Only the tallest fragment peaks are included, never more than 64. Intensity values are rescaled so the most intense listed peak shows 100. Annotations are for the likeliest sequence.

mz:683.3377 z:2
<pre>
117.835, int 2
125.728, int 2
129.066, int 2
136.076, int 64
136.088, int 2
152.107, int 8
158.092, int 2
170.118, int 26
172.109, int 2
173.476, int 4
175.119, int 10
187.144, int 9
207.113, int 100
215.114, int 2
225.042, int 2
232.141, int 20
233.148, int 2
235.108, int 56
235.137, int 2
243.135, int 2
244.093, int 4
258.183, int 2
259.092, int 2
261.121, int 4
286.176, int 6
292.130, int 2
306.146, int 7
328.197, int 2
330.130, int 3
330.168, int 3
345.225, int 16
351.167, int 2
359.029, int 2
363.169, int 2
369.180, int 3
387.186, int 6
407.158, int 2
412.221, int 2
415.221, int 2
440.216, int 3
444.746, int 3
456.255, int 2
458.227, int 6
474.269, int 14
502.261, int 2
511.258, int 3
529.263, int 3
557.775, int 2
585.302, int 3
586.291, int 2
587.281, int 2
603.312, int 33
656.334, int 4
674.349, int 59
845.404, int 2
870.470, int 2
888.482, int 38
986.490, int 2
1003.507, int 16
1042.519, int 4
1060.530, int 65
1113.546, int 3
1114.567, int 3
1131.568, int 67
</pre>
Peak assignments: y1 +R at 175.119, y2 +G at 232.141, y3 +I at 345.225, y4 +E at 474.269, y5 +E at 603.312, y6 +A at 674.349, y7 +K[hydroxyisobutyryl] at 888.482, y7++ at 444.746, y8 +D at 1003.507, y8++ at 502.261, y9 +G at 1060.530, y10 +A at 1131.568, b2 +AY at 235.108, b3 +A at 306.146, b4 +G at 363.169, y1-NH3 at 158.092, y2-NH3 at 215.114, y3-NH3 at 328.197, y4-H2O at 456.255, y5-H2O at 585.302, y5-NH3 at 586.291, y6-H2O at 656.334, y7-H2O at 870.470, y8-NH3 at 986.490, y9-H2O at 1042.519, y10-NH3++ at 557.775, b11-H2O++ at 587.281, a2 at 207.113, internal-AG at 129.066, internal-EI at 243.135, internal-AGD at 244.093, internal-K[hydroxyisobutyryl]A-CO at 258.183, internal-EE at 259.092, internal-K[hydroxyisobutyryl]A at 286.176, internal-YAG at 292.130, internal-AEE at 330.130, internal-DK[hydroxyisobutyryl] at 330.168, internal-GDK[hydroxyisobutyryl] at 387.186, internal-YAGD at 407.158, internal-K[hydroxyisobutyryl]AE at 415.221, internal-AGDK[hydroxyisobutyryl] at 458.227, imm Y at 136.076
Top hit: AYAGDK[hydroxyisobutyryl]AEEIGR
Confidence: 90%
Mods: hydroxyisobutyrylation on K6; Error: +2.7 ppm; Backbone bonds with an ion: 10 of 11; Species: Mus musculus; Measured neutral mass: 1364.661 Da

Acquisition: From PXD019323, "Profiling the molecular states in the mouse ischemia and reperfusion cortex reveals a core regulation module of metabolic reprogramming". Sample organism: Mus musculus. Proteins were subjected to digestion with trypsin. Fragmentation was carried out by HCD, with Q Exactive Plus as the instrument.